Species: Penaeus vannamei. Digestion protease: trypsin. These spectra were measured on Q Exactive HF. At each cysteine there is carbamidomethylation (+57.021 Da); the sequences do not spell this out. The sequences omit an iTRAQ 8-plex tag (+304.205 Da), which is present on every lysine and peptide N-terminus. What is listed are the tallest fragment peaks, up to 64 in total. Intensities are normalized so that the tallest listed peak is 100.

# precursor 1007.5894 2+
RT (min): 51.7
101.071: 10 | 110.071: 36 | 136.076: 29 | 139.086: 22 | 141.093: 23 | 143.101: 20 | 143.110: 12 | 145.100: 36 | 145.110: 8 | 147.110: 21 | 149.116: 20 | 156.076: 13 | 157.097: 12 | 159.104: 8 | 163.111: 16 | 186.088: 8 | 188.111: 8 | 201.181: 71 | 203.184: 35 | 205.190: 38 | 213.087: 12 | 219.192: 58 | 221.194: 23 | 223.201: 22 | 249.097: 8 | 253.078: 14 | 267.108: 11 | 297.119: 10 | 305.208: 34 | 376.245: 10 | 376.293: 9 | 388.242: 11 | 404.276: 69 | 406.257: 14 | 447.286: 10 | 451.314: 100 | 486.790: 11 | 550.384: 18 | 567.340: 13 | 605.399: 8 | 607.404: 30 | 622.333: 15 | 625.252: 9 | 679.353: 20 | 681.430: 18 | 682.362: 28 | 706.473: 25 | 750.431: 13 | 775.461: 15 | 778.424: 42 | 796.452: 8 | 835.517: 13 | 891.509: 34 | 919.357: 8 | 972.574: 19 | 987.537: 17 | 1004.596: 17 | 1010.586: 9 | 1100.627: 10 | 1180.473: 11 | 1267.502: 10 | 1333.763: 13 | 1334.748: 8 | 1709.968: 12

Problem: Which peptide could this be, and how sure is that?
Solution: TSEGVIITLDMVK
Confidence: 99%

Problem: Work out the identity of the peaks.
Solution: b1 = 406.26, y1 = 451.31, y2 = 550.38, b3 = 622.33, b4 = 679.35, y3 = 681.43, a5 = 750.43, b5 = 778.42, y4 = 796.45, b6 = 891.51, b7 = 1004.60, y6 = 1010.59, b10 = 1333.76

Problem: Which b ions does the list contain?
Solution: b1, b3, b4, b5, b6, b7 and b10.

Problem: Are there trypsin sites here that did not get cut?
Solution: None.

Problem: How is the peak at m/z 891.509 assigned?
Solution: Assignment for m/z 891.509: b6, i.e. the first 6 residues (TSEGVI), charge 1+.

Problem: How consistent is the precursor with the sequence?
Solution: From the calculated m/z, 1007.5893, an error of +0.1 ppm follows.